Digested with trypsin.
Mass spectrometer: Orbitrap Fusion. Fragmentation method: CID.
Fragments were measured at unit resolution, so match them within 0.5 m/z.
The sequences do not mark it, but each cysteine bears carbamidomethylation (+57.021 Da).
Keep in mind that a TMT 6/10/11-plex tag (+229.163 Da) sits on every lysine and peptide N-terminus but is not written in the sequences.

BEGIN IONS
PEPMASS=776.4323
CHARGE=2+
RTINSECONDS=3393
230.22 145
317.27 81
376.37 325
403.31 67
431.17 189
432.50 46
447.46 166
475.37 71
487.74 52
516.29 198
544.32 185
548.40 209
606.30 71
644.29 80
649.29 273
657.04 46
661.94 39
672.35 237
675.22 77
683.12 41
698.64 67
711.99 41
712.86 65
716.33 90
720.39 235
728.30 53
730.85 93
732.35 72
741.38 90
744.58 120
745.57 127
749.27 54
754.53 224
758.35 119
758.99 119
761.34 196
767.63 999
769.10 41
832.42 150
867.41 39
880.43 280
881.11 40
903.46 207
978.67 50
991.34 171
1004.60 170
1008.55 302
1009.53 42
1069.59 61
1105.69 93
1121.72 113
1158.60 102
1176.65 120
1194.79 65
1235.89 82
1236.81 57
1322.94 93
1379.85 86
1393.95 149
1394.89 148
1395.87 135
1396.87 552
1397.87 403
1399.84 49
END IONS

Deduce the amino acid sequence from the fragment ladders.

Converting the precursor at m/z 776.4323 (2+) to neutral mass gives 1550.850 Da.

y ladder, starting at 19.018 for water plus a proton, read from the C-terminus:
y1 376.37: +357.35 = K(+229.16)
y2 447.46: +71.09 = A
y3 548.40: +100.94 = T
y4 649.29: +100.89 = T
y5 720.39: +71.10 = A
y6 880.43: +160.04 = C(+57.02)
y7 1008.55: +128.12 = Q
y8 1121.72: +113.17 = L/I
Last y -> MH+ (whole peptide): 430.14 = a gap that fits N + S, after taking off the terminal +229.16 (order open)

b ladder from the N-terminus, baseline proton = 1.007:
b1 317.27: +316.26 = S with the terminal +229.16
b2 431.17: +113.90 = N
b3 544.32: +113.15 = L/I
b4 672.35: +128.03 = Q
b5 832.42: +160.07 = C(+57.02)
b6 903.46: +71.04 = A
b7 1004.60: +101.14 = T
b8 1105.69: +101.09 = T
b9 1176.65: +70.96 = A
From the final b ion to the full peptide (MH+, water subtracted): 357.20 = K(+229.16)

The spectrum is assigned to SNIQCATTAK, calculated mass 1550.849 Da. Caveat: nothing in these steps tells L from I.

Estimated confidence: 99%
Interpreted peaks: 767.63 is precursor-18^2, 376.37 is y1, 1008.55 is y7, 880.43 is y6, 649.29 is y4, 672.35 is b4, 720.39 is y5, 548.40 is y3, 903.46 is b6, 516.29 is a3, 431.17 is b2, 544.32 is b3, 1004.60 is b7, 447.46 is y2, 832.42 is b5, 1176.65 is b9, 1121.72 is y8, 1158.60 is b9-18, 1105.69 is b8, 317.27 is b1, 644.29 is a4, 403.31 is a2, 1009.53 is y7 13C